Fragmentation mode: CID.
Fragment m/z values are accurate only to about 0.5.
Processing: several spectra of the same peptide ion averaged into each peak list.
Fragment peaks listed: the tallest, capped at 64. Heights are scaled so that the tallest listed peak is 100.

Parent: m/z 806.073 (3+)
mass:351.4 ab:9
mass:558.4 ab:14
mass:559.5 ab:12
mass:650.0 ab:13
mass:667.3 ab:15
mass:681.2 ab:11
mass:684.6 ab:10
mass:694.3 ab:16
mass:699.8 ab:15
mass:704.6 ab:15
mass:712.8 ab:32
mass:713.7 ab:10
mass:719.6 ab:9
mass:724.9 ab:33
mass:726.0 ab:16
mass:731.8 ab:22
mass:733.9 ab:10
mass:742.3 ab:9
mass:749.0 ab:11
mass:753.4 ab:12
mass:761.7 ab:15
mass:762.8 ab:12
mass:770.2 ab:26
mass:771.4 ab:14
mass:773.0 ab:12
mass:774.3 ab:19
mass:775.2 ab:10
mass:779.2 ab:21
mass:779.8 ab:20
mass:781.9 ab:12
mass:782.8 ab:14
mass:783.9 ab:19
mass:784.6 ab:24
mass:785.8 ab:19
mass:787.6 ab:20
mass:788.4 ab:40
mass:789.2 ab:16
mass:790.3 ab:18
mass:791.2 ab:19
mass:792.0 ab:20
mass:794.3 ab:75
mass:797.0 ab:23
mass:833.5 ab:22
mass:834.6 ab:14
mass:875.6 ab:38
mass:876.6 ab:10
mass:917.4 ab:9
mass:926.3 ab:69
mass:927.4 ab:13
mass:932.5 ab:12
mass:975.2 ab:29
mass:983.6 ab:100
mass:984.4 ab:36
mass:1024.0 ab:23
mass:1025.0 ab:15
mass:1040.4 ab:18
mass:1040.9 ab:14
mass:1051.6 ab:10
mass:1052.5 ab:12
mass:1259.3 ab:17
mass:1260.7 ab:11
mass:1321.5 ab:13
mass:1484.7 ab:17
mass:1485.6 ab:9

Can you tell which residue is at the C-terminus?
That is lysine (K).

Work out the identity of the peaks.
b6	667.3
y13²⁺	712.8
b12-H2O²⁺	733.9
y14²⁺	794.3
y8	833.5
y8 isotope	834.6
y15²⁺	875.6
y16²⁺	926.3
y9	932.5
y17²⁺	983.6
y18²⁺	1040.4
b11	1321.5
b12	1484.7
b12 isotope	1485.6

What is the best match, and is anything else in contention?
{"Q[Gln->pyro-Glu]ILLDTYYGRDYVEGETAAKK": "firm"}